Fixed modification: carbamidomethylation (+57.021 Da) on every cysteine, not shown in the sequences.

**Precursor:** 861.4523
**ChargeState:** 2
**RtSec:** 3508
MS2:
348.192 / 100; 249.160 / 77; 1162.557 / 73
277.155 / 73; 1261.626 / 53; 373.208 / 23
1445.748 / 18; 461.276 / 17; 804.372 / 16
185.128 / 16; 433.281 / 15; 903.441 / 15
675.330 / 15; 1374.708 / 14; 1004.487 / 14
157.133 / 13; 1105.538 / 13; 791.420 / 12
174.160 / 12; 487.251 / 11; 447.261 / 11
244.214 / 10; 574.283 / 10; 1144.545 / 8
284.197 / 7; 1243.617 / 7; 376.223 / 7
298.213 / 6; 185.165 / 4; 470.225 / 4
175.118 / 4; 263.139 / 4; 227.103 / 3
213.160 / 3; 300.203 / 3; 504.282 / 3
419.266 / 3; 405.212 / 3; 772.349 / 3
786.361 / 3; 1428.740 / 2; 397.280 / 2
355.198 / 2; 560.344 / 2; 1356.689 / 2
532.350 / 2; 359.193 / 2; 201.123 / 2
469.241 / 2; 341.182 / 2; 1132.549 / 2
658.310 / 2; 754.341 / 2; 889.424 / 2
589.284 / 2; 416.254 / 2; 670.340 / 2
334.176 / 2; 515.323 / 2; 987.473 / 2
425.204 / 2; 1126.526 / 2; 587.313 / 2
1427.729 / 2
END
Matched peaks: y3 +PEK 373.208 | y4 +N 487.251 | y5 +S 574.283 | y6 +T 675.330 | y7 +E 804.372 | y8 +V 903.441 | y9 +T 1004.487 | y10 +T 1105.538 | y11 +G 1162.557 | y12 +V 1261.626 | y13 +I 1374.708 | y14 +A 1445.748 | b2 +YI 277.155 | b3 +A 348.192 | b4 +I 461.276 | b5 +V 560.344 | y3-H2O 355.198 | y4-H2O 469.241 | y4-NH3 470.225 | y6-NH3 658.310 | y7-H2O 786.361 | y11-H2O 1144.545 | y12-H2O 1243.617 | y13-H2O 1356.689 | y14-H2O 1427.729 | b14-H2O 1428.740 | a2 249.160 | a4 433.281 | a5 532.350 | internal IA-CO 157.133 | internal IA 185.128 | internal IV-CO 185.165 | internal TV 201.123 | internal IV 213.160 | internal PE 227.103 | internal AIV 284.197 | internal IAI 298.213 | internal VGTT 359.193 | internal IAIV 397.280
Possible identities:
1. YIAIVGTTVETSNPEK, probability 0.99
Molecular formula: C76H124N18O27
Calculated monoisotopic mass: 1720.8883 Da
Precursor mass error: +1.0 ppm
Share of listed intensity explained: 87%
Backbone bonds with an ion: 12 of 15
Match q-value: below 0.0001

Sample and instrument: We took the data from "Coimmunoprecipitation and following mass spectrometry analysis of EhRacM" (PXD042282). The material is from Entamoeba histolytica HM-1:IMSS. Conditions of this sample: strain: HM-1:IMSS; material: trophozoites; genotype: HA-EhRacM overexpression; treatment: DSP crosslinking; medium: BIS medium; extract: anti-HA co-immunoprecipitation eluate. Proteins were cut into peptides with trypsin. Instrument for these spectra: Orbitrap Fusion Lumos.